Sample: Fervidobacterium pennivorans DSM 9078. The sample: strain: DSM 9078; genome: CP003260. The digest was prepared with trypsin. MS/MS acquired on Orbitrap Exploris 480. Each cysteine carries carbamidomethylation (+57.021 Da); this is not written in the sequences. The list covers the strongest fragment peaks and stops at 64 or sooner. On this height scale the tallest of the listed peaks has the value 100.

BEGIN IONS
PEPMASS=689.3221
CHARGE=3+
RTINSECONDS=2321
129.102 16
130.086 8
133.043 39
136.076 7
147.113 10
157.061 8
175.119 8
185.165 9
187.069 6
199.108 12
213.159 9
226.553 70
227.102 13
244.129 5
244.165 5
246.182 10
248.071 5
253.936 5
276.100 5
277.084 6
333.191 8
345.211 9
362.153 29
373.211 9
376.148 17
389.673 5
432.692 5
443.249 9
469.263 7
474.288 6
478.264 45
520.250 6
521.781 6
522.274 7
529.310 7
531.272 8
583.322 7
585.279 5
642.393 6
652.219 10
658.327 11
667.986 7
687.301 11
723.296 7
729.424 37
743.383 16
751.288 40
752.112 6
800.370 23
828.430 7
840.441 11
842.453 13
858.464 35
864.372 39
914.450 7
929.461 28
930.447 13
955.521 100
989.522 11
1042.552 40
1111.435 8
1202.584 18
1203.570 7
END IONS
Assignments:
| m/z | ion |
|---|---|
| 147.11 | y1 +K |
| 373.21 | y3 +PE |
| 529.31 | y4 +R |
| 642.39 | y5 +L |
| 729.42 | y6 +S |
| 858.46 | y7 +E |
| 955.52 | y8 +P |
| 478.26 | y8++ |
| 1042.55 | y9 +S |
| 521.78 | y9++ |
| 1202.58 | y10 +C |
| 652.22 | b5 |
| 751.29 | b6 +V |
| 376.15 | b6++ |
| 864.37 | b7 +I |
| 432.69 | b7++ |
| 1111.44 | b9 +CS |
| 129.10 | y1-H2O |
| 130.09 | y1-NH3 |
| 469.26 | y8-H2O++ |
| 800.37 | b7-CH4SO |
| 723.30 | a6 |
| 667.99 | prec-CH4SO+++ |
| 185.17 | int VI-CO |
| 199.11 | int PE-CO |
| 213.16 | int VI |
| 227.10 | int PE |
| 248.07 | int CS |
| 583.32 | int PESLR |
| 133.04 | immonium C(cam) |
| 136.08 | immonium Y |
Possible identities:
1. M[Oxidation]GM[Oxidation]HYVICSPESLRPEK | 99%
Modifications: oxidation on M1 and oxidation on M3 | Elemental formula: C87H140N24O28S3 | Calculated monoisotopic mass: 2064.9431 Da | Backbone bonds with an ion: 11 of 16 | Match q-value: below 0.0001 | Source protein: Ornithine carbamoyltransferase (argF, H9UC34) | Position in protein: 179-195 | Precursor neutral mass: 2064.944 Da | Order taken from the database: M1-Y5, P15-E16